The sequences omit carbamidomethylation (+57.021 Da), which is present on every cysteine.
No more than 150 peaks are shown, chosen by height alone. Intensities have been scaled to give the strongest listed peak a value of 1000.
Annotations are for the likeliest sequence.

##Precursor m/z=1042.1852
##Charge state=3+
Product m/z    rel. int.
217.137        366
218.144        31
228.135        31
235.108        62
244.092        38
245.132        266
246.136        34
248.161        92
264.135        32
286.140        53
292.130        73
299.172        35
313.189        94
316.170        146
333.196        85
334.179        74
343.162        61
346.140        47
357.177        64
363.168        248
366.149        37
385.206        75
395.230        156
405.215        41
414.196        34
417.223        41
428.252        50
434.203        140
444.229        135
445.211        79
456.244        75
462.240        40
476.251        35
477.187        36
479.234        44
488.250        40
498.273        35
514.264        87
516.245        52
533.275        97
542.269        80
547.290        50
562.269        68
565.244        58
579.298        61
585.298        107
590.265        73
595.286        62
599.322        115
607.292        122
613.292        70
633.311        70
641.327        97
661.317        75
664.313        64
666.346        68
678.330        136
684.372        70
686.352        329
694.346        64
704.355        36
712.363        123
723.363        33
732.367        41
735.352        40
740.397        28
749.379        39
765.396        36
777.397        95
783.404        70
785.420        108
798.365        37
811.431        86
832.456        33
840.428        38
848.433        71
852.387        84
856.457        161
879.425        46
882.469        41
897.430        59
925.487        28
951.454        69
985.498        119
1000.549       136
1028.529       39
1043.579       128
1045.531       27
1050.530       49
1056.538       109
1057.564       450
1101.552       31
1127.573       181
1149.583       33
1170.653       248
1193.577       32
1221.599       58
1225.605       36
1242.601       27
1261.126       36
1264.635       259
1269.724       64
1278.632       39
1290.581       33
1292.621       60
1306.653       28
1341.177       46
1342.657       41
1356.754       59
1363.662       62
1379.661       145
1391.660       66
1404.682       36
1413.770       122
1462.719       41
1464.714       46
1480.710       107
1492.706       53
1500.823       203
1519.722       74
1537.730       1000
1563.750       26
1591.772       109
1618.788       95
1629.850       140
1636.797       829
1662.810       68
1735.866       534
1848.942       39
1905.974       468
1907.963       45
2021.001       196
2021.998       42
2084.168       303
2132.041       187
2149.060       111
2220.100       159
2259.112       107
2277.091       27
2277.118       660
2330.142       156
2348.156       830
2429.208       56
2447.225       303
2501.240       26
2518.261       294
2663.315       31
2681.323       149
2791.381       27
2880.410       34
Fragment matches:
m/z 217.137: a2
m/z 228.135: internal VAG
m/z 235.108: internal YA
m/z 244.092: internal QD
m/z 245.132: b2
m/z 246.136: b2 M+1
m/z 248.161: y2
m/z 264.135: internal QY-CO
m/z 286.140: internal DGL
m/z 292.130: internal QY
m/z 299.172: internal AVAG
m/z 313.189: internal IAQ
m/z 316.170: b3
m/z 334.179: internal YAV
m/z 343.162: internal AAEA
m/z 363.168: internal AQY
m/z 385.206: internal DGLV
m/z 395.230: y3
m/z 405.215: internal YAVA
m/z 414.196: internal QDGL
m/z 434.203: internal AQYA
m/z 444.229: b4
m/z 476.251: internal IAQY
m/z 579.298: a5
m/z 590.265: b5-NH3
m/z 599.322: y5
m/z 607.292: b5
m/z 678.330: b6
m/z 686.352: y6
m/z 777.397: b7
m/z 785.420: y7
m/z 848.433: b8
m/z 856.457: y8
m/z 985.498: y9
m/z 1056.538: y10
m/z 1101.552: y22-H2O++
m/z 1127.573: y11
m/z 1264.635: y12
m/z 1341.177: y27++
m/z 1379.661: y13
m/z 1480.710: y14
m/z 1519.722: y15-H2O
m/z 1537.730: y15
m/z 1618.788: y16-H2O
m/z 1636.797: y16
m/z 1735.866: y17
m/z 1848.942: y18
m/z 1905.974: y19
m/z 2021.001: y20
m/z 2021.998: y20 M+1
m/z 2132.041: y21-NH3
m/z 2149.060: y21
m/z 2220.100: y22
m/z 2259.112: y23-H2O
m/z 2277.118: y23
m/z 2330.142: y24-H2O
m/z 2348.156: y24
m/z 2429.208: y25-H2O
m/z 2447.225: y25
m/z 2518.261: y26
m/z 2663.315: y27-H2O
m/z 2681.323: y27
m/z 2791.381: y28-H2O
m/z 2880.410: y29
Proposed peptide: MIAQYAVAGAQDGLVVGTDHAAEAVSGFFTK [firm]
Modifications: none; Chemical formula: C139H214N36O44S; Error: +0.1 ppm; Cleavages seen: 27 of 30; Protein match: NH(3)-dependent NAD(+) synthetase (nadE1, A0ABY3YY40); Residues: 151-181; Precursor neutral mass: 3123.534 Da; Residues whose order the peaks leave open: M1-I2, G27-F28, T30-K31

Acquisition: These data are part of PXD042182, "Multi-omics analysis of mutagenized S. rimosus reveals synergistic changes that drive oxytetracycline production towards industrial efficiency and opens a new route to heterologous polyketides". The sample material stems from Streptomyces rimosus subsp. rimosus. Multi-omics comparison of wild-type Streptomyces rimosus with a classical-mutagenesis oxytetracycline hyperproducer, and a derivative in which the oxytetracycline cluster was deleted, grown in mannitol minimal medium. Label-free proteomes were taken during the oxytetracycline production phase (24 h) in biological triplicates. The runs here are MaxQuant peak-list partitions that each contain spectra from all samples. Recorded for this sample: material: cells. Digestion was done with trypsin. Run on Q Exactive HF. Note that fragments of known charge are reported as if singly charged.